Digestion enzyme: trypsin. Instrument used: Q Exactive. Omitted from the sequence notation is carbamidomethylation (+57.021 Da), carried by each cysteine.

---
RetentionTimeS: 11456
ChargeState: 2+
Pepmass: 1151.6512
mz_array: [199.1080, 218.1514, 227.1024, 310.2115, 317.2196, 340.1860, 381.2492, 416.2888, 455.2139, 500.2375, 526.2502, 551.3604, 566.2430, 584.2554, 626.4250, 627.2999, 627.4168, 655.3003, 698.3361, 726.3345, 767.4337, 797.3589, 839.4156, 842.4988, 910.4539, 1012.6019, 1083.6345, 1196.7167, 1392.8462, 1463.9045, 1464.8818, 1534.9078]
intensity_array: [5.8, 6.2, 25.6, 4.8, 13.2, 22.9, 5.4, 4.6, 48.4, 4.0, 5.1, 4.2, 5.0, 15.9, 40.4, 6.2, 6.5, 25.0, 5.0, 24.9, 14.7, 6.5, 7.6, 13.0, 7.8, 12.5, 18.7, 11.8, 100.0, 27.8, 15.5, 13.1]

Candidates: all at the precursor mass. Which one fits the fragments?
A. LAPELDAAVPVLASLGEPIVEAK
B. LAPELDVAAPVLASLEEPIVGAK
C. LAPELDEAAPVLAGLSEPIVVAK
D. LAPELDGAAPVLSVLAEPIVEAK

(C)

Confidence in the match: 98%
Labelled peaks: 199.1080 (int(PE-CO)), 218.1514 (y2), 227.1024 (int(PE)), 310.2115 (int(PVL)), 317.2196 (y3), 340.1860 (int(PEL)), 381.2492 (int(APVL)), 416.2888 (y4), 455.2139 (int(PELD)), 584.2554 (int(PELDE)), 626.4250 (y6), 839.4156 (b8), 842.4988 (y8), 910.4539 (b9), 1012.6019 (y10), 1083.6345 (y11), 1196.7167 (y12), 1392.8462 (y14), 1463.9045 (y15), 1534.9078 (y16)